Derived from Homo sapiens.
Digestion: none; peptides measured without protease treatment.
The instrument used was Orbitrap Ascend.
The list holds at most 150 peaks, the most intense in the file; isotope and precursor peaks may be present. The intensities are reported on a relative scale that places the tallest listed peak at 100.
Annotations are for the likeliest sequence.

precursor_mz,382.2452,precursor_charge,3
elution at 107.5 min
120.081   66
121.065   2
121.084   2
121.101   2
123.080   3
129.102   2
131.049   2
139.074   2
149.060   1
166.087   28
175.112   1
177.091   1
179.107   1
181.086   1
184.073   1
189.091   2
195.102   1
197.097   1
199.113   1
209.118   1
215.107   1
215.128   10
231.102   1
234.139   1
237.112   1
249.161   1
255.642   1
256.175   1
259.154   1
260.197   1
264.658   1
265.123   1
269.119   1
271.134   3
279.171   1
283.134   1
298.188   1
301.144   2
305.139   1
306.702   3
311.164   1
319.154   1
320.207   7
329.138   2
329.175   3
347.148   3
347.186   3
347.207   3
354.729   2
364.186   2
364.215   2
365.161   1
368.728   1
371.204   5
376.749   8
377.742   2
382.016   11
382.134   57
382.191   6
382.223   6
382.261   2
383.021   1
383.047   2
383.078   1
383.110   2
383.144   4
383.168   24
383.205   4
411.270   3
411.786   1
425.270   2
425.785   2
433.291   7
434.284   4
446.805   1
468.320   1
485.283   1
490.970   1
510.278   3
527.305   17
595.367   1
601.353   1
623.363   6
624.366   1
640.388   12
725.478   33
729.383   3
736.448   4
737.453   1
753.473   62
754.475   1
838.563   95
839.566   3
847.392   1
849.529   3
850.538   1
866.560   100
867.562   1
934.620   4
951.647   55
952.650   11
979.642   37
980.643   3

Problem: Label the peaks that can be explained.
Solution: y1 +F (166.09), y2 +L (279.17), b2 +RV (256.18), b3 +D (371.20), b4 +R (527.31), b5 +I (640.39), b6 +I (753.47), b7 +L (866.56), b8 +L (979.64), b2-NH3++ (120.08), b4-NH3 (510.28), b4-NH3++ (255.64), b5-NH3 (623.36), b6-NH3 (736.45), b6-NH3++ (368.73), b7-NH3 (849.53), b7-NH3++ (425.27), a6 (725.48), a7 (838.56), a8 (951.65), b5-NH3 M+1 (624.37), b6-NH3 M+1 (737.45), b6 M+1 (754.48), a7 M+1 (839.57), b7-NH3 M+1 (850.54), b7 M+1 (867.56), a8 M+1 (952.65), b8 M+1 (980.64)

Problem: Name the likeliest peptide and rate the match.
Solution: RVDRIILLF 99%

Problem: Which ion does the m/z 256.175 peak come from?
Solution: Identity of m/z 256.175: b2 - the first 2 residues (RV), charge 1+.

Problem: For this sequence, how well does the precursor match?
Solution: m/z (calc) = 382.2449; error = +0.8 ppm.

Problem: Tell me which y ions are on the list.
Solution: y1 and y2.

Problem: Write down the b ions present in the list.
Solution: b2, b3, b4, b5, b6, b7 and b8.